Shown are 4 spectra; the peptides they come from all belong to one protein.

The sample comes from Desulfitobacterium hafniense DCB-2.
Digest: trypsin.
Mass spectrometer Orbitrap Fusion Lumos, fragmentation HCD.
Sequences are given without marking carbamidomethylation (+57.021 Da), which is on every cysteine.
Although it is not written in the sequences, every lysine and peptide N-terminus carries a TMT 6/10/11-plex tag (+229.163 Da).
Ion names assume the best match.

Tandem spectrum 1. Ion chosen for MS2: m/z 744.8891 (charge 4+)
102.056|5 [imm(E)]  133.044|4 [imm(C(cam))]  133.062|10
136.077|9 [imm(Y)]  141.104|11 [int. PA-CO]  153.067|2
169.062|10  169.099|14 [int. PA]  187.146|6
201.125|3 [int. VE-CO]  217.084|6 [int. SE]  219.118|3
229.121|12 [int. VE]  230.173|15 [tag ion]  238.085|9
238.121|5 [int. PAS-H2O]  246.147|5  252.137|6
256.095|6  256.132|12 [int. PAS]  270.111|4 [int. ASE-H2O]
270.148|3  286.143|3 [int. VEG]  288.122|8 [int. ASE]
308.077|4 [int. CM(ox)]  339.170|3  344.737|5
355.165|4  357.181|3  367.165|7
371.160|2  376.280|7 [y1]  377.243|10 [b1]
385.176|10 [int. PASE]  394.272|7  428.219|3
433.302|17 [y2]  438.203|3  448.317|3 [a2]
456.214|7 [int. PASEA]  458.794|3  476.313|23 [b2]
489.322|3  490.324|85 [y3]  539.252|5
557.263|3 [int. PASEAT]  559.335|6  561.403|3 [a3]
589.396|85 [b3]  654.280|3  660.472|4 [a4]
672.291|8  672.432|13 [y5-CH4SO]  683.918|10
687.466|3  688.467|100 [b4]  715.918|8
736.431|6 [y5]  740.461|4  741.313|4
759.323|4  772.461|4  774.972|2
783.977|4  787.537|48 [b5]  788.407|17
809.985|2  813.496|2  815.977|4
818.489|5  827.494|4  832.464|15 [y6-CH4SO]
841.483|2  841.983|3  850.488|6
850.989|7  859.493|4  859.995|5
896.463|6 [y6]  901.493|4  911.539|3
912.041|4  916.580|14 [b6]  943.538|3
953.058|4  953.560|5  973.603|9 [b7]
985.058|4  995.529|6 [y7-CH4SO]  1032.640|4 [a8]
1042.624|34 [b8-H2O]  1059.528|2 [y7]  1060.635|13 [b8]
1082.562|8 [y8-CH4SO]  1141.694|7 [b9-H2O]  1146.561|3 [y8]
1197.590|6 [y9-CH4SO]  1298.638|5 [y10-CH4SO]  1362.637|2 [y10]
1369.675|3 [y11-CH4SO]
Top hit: FVLVVEGSVPASEATDSYCM(ox)VGGK
Est. probability: 99%

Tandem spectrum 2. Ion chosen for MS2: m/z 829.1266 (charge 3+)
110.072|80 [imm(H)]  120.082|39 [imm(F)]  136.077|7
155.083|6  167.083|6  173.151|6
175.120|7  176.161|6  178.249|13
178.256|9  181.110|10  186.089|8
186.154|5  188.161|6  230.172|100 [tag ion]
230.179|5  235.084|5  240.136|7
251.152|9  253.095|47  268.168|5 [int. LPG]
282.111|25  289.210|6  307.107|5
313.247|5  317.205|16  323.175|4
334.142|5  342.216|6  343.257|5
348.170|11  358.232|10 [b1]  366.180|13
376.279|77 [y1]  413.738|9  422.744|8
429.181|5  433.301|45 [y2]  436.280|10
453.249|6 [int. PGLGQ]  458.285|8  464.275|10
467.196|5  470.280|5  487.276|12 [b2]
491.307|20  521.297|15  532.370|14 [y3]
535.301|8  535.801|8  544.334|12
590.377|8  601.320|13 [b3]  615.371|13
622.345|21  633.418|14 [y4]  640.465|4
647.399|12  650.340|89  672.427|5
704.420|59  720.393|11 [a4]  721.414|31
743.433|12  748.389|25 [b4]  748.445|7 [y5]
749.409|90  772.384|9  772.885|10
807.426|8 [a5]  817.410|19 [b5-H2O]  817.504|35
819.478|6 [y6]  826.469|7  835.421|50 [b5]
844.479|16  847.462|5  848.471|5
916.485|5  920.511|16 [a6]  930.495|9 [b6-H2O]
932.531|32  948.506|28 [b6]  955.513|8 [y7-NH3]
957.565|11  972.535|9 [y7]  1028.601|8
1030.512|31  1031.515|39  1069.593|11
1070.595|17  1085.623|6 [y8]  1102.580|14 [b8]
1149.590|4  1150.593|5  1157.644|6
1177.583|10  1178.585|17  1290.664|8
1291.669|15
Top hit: QENFSLPGLGQIH(ox)ADTVGK
Est. probability: 90%

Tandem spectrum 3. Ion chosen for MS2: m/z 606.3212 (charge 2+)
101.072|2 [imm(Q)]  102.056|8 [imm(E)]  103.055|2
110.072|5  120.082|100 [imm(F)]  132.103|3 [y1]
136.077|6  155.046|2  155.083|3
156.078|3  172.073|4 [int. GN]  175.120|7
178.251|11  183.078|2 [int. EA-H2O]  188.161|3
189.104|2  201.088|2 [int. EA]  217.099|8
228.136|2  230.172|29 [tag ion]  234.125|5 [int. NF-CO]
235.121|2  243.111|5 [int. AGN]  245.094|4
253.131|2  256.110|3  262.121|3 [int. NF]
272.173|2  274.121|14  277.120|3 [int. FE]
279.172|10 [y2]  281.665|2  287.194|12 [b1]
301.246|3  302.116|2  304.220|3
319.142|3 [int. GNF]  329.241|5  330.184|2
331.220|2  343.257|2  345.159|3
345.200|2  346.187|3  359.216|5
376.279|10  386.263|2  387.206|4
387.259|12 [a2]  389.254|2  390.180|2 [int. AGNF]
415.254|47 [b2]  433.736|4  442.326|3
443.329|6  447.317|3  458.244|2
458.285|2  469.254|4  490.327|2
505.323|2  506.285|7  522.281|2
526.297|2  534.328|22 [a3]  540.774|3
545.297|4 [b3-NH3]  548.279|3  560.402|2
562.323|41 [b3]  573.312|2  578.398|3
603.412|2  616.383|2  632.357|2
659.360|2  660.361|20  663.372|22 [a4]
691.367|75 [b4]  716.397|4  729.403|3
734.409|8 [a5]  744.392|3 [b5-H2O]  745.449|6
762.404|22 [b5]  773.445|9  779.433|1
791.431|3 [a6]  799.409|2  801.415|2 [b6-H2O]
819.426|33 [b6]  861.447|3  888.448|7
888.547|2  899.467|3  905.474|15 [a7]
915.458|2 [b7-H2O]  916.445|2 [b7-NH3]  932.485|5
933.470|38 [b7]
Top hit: GQFEAGNFL
Est. probability: 99%

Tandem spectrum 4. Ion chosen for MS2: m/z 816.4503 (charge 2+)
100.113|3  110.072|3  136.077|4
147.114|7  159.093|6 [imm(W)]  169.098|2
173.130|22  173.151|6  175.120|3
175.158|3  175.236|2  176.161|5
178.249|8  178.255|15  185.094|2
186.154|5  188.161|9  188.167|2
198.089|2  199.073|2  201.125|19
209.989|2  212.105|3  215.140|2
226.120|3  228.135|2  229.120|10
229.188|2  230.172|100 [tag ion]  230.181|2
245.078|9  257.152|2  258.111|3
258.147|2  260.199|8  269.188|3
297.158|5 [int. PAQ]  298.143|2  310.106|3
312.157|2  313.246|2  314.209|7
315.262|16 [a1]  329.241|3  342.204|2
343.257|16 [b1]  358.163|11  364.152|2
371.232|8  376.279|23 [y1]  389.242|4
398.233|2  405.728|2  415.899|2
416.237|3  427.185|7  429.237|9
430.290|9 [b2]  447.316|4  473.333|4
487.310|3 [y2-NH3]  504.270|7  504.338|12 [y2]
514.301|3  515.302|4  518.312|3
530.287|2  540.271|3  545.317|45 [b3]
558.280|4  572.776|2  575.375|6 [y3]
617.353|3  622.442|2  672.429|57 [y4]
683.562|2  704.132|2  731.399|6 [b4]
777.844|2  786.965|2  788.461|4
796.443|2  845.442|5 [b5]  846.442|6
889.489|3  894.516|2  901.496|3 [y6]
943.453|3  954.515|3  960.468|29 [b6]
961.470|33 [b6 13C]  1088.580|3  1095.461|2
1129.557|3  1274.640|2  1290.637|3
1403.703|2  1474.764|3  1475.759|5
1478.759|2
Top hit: LSDWNDPAQK
Est. probability: 99%

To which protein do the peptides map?
Hydrogenase (NiFe) small subunit HydA (Dhaf_2743, B8FWF7).

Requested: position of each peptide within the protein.
FVLVVEGSVPASEATDSYCMVGGK (110-133), GQFEAGNFL (237-245), LSDWNDPAQK (245-254), QENFSLPGLGQIHADTVGK (310-328).

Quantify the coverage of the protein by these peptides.
61 of 362 residues; coverage 17%.